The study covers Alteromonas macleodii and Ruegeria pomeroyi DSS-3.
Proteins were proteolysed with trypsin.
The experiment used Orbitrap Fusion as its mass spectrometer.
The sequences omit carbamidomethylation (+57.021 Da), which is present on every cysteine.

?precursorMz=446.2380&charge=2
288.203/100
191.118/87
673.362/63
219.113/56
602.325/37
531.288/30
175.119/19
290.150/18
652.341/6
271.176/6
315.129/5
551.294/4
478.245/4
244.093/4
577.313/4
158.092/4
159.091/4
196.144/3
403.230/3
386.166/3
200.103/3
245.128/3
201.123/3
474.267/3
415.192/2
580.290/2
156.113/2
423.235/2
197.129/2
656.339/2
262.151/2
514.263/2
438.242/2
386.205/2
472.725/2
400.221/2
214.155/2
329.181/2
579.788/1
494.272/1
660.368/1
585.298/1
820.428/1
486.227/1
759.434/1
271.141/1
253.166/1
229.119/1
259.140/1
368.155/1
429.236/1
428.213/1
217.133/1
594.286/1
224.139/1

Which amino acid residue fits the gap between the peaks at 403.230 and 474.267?
Observed difference: 71.037. Matching residue: alanine (A). Residue mass: 71.037.

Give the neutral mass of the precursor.
The expression (m/z − 1.00728) × 2 evaluates to 890.461 Da.

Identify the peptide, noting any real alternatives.
1) AFAAGADIR	0.99

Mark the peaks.
158.092 y1-NH3, 175.119 y1, 191.118 a2, 200.103 int(AAG), 201.123 int(DI-CO), 219.113 b2, 229.119 int(DI), 244.093 int(GAD), 271.141 int(AAGA), 271.176 y2-NH3, 288.203 y2, 290.150 b3, 315.129 int(AGAD), 386.205 y3-NH3, 403.230 y3, 474.267 y4, 514.263 y5-NH3, 531.288 y5, 585.298 y6-NH3, 602.325 y6, 656.339 y7-NH3, 673.362 y7, 820.428 y8